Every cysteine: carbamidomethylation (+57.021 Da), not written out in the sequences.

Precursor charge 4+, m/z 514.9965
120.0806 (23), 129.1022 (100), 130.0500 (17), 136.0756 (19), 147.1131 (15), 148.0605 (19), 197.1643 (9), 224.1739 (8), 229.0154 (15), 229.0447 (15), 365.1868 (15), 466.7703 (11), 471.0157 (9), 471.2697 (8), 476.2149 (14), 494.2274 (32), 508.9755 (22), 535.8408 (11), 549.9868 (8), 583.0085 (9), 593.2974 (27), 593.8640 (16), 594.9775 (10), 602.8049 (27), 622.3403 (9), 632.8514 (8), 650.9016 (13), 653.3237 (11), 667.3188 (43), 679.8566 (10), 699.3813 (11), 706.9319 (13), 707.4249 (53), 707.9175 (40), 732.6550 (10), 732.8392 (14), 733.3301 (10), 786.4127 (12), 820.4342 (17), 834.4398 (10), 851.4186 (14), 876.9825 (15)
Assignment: KLAEQAERYDEMVESMK
Conf.: 0.90
Not ruled out: -
PTMs: none
Monoisotopic mass: 2055.9605 Da
Precursor mass error: -1.8 ppm
Backbone bonds with an ion: 6 of 16
From protein: 14-3-3 protein epsilon (YWHAE, P62258)
Precursor neutral mass: 2055.957 Da
Order taken from the database: K1-D10, S15-M16
Annotated peaks:
mz,ion
147.1131,y1
365.1868,y3
494.2274,y4
593.2974,y5
602.8049,b10++
667.3188,b11++
732.8392,b12++
129.1022,y1-H2O
476.2149,y4-H2O
224.1739,b2-H2O
136.0756,Imm-Y

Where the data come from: In terms of species, the sample is from Homo sapiens. Sample details: material: frontal cortex; clinical group: Alzheimer's disease. Proteolysis was carried out with Lys-N. For these measurements the instrument was Orbitrap Eclipse and fragmentation was done by HCD.